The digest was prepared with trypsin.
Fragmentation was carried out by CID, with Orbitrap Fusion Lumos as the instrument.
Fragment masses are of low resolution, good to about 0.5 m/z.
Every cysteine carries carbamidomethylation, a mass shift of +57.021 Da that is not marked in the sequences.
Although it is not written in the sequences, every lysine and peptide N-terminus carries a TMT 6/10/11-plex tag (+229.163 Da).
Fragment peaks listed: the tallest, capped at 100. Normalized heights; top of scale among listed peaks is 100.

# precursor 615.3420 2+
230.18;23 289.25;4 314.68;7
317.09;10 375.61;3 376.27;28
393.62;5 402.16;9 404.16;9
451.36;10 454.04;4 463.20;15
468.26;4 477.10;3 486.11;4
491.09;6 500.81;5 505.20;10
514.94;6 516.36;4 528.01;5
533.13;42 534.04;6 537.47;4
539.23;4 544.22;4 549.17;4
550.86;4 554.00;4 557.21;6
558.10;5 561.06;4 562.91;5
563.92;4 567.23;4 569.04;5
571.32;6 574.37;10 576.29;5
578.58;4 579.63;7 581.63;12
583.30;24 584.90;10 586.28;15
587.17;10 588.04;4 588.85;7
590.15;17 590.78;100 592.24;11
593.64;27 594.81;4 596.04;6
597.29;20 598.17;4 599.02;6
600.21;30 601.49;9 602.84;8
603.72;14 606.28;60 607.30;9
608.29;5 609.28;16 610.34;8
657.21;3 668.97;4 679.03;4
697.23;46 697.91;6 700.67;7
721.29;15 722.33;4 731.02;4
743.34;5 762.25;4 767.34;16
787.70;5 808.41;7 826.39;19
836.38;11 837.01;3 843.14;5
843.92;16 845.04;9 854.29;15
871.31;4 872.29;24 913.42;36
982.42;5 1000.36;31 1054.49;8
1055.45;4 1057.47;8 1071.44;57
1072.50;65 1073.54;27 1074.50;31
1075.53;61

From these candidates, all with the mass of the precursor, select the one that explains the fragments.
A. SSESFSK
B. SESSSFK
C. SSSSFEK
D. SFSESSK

Answer: A

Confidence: confident
What each peak is: y(1) at 376.27, y(2) at 463.20, y(3) at 610.34, y(4) at 697.23, y(5) at 826.39, y(6) at 913.42, b(1) at 317.09, b(2) at 404.16, b(3) at 533.13, b(5) at 767.34, b(6) at 854.29, y(5)-H2O at 808.41, b(6)-H2O at 836.38, a(1) at 289.25, a(3) at 505.20, a(4) or y(3)-H2O at 592.24, parent-H2O++ at 606.28, b(3) iso1 at 534.04